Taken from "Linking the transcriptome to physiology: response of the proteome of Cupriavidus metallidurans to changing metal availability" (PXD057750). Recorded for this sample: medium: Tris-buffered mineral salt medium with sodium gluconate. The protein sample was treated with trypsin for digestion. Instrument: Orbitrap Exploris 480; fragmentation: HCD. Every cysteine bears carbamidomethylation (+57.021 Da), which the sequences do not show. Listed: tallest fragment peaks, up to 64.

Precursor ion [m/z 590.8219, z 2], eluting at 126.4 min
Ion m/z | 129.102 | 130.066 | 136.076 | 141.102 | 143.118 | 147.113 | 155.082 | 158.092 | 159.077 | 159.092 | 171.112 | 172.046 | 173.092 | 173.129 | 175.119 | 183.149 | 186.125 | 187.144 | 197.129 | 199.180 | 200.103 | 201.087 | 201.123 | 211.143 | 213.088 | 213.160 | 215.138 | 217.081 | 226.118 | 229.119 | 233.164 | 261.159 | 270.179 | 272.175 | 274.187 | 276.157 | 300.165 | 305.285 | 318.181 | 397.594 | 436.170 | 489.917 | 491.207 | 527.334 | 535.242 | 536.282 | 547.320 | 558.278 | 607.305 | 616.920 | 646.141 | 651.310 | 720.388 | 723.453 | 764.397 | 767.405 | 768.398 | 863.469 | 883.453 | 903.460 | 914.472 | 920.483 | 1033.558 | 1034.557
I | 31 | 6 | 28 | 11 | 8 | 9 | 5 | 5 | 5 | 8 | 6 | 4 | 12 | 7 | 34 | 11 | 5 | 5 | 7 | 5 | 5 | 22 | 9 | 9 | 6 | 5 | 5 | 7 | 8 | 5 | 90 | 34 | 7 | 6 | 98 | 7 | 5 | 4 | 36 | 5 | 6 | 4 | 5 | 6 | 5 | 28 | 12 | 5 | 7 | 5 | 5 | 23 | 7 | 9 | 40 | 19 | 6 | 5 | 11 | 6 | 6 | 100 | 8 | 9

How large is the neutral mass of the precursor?
1179.629 Da, from (m/z − 1.00728) × 2.

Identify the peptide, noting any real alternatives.
FLGVLDFDVR (0.99)

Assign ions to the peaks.
internal-LG-CO 143.118, y1-NH3 158.092, internal-LG 171.112, y1 175.119, internal-LD-CO 201.123, internal-VL 213.160, internal-LD 229.119, a2 233.164, b2 261.159, internal-LGV 270.179, y2 274.187, b3 318.181, y4 536.282, y5 651.310, y6 764.397, y7 863.469, y8-NH3 903.460, y8 920.483, y9 1033.558, y9 isotope 1034.557

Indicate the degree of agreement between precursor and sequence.
m/z calculated: 590.8217. Resulting error: +0.4 ppm.

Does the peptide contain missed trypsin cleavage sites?
It has none.